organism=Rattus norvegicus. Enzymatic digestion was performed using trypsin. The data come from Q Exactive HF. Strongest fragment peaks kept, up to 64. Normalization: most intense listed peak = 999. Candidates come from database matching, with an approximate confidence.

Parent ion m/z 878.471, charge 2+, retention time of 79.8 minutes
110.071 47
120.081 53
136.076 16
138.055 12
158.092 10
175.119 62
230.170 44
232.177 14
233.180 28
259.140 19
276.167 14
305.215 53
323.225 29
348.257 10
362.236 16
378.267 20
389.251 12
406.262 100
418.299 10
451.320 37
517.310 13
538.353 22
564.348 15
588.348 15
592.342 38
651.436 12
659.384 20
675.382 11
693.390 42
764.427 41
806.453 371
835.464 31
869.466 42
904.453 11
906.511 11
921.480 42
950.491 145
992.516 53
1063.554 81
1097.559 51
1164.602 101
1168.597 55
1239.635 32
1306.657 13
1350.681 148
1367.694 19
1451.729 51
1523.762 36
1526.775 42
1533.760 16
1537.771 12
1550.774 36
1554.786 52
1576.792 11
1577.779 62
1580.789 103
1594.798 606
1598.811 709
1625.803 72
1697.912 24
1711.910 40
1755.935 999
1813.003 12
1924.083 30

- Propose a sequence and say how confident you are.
  (+304.21)-TWTAADFAAQITR (prob. 0.99)

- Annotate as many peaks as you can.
  imm(F)	120.081
y1-NH3	158.092
y1	175.119
y2-NH3	259.140
y2	276.167
whole tag	305.215
a1	378.267
y3	389.251
b1	406.262
y4	517.310
a2	564.348
y5	588.348
b2	592.342
y6	659.384
b3-H2O	675.382
b3	693.390
b4	764.427
y7	806.453
b5	835.464
p-H2O²⁺	869.466
y8-NH3	904.453
y8	921.480
b6	950.491
y9	992.516
y10	1063.554
b7	1097.559
y11	1164.602
b8	1168.597
b9	1239.635
y12	1350.681
b10	1367.694
p	1755.935

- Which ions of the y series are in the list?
  y1, y2, y3, y4, y5, y6, y7, y8, y9, y10, y11 and y12.

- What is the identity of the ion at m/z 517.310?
  It is y4 at m/z 517.310: the last 4 residues (QITR), charge 1+.

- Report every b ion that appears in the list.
  b1, b2, b3, b4, b5, b6, b7, b8, b9 and b10.